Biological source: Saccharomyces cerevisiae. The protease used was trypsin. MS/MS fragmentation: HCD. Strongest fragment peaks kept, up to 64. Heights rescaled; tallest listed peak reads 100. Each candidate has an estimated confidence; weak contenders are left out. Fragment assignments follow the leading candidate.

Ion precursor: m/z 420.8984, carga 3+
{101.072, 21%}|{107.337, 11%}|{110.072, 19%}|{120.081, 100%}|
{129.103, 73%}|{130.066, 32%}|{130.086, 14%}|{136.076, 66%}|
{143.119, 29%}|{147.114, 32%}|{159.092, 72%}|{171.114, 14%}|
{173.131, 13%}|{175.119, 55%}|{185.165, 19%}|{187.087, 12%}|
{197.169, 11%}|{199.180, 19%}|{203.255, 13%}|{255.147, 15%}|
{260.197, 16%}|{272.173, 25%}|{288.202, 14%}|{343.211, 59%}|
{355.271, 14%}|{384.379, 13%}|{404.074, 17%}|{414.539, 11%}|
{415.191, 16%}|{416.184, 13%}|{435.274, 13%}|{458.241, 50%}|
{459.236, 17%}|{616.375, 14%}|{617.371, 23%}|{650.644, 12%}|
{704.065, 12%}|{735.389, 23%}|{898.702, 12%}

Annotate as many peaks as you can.
imm F	120.081
imm W	159.092
y3	343.211
y1	175.119
y4	458.241
y2	272.173
b5	617.371
y2-NH3	255.147
b3	355.271

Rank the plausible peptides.
KIIFDWDAPR
Probability: 99%